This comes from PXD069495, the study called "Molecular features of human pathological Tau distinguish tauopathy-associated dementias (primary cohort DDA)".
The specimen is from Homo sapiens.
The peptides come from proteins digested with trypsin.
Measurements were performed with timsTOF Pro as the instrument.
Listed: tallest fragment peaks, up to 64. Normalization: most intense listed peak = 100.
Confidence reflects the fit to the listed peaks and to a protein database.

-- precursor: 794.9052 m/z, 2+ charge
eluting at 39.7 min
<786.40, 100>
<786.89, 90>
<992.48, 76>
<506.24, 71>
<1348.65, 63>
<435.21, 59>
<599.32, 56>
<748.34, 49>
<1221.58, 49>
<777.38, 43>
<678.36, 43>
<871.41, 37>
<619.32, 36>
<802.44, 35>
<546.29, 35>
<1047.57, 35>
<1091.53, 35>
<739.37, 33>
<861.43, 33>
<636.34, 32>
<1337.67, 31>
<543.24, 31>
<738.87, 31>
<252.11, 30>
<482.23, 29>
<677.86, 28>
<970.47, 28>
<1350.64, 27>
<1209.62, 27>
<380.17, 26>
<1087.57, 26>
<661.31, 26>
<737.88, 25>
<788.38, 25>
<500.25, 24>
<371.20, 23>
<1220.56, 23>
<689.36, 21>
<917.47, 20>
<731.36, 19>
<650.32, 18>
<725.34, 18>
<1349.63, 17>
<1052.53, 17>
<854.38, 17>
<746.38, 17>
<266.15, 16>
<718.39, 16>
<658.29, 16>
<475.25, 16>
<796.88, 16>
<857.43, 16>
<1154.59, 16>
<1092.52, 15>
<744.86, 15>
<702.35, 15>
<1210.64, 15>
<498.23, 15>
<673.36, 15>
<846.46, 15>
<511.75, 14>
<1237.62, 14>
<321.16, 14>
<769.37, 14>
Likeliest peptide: NHQYSLQVLANC[Propionamide]K
Confidence: confident
Modified residues: propionamide on C12; Formula: C68H109N21O21S; Precursor error: +8.2 ppm; Matched intensity: 31%; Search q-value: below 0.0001; Protein's organism: Homo sapiens
Explained peaks:
252.11	b2
321.16	y2
380.17	b3
435.21	y3
506.24	y4
543.24	b4
619.32	y5
718.39	y6
725.34	b6-H2O
737.88	y12++
786.40	prec-NH3++
846.46	y7
854.38	b7-NH3
871.41	b7
970.47	b8
1154.59	b10
1209.62	y10
1337.67	y11
Probable second peptide in the scan: NKQEVMISDLEER, charge 2, m/z 795.90; its peaks: b3 371.20, b4 500.25, y4 546.29, b5 599.32, y5 661.31, y6 748.34, y7 861.43, y8 992.48, y11 1348.65